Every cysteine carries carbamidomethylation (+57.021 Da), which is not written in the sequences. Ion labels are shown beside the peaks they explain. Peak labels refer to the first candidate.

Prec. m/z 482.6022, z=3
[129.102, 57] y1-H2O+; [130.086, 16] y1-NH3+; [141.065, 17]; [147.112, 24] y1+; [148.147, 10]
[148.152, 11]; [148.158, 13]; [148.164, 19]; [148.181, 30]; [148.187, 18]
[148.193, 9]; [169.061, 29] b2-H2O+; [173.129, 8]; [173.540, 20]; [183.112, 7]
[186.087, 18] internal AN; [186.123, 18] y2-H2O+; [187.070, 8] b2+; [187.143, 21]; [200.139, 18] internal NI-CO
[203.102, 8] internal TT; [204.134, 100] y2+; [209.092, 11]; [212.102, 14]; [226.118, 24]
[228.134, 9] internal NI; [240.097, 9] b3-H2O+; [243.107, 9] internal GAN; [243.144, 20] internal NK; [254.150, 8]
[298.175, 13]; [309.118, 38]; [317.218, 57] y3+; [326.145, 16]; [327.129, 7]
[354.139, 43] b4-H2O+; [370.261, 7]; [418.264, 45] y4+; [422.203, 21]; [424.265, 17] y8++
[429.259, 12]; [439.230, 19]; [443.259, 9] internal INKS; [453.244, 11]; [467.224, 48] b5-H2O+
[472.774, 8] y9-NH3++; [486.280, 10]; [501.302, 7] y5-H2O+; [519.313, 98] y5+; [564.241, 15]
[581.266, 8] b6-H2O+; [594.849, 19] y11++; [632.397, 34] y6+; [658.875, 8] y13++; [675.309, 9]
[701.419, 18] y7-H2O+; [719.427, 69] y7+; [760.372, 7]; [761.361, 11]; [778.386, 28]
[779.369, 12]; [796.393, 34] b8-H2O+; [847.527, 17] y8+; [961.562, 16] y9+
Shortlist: {"EGANINKSLTTLGK": 0.99}
Modified residues: none
Chemical formula: C61H108N18O22
Calculated monoisotopic mass: 1444.7886 Da
Share of listed intensity explained: 65%
Bonds covered: 12 of 13
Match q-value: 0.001
Measured neutral mass: 1444.785 Da

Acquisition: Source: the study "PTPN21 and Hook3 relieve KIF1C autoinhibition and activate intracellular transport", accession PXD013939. The sample material stems from Homo sapiens. Purified KIF1C-GFP (with or without PTPN21-FERM) crosslinked with BS3 or EDC/sulfo-NHS, quenched, reduced, alkylated, trypsin digested, C18 stage-tip desalted; nano LC-MS/MS on Orbitrap Fusion, HCD, top speed mode. Conditions of this sample: material: purified recombinant KIF1C-GFP; treatment: none (KIF1C alone); salt: 150 mM NaCl. Proteins were subjected to digestion with trypsin. MS/MS acquired on Orbitrap Fusion.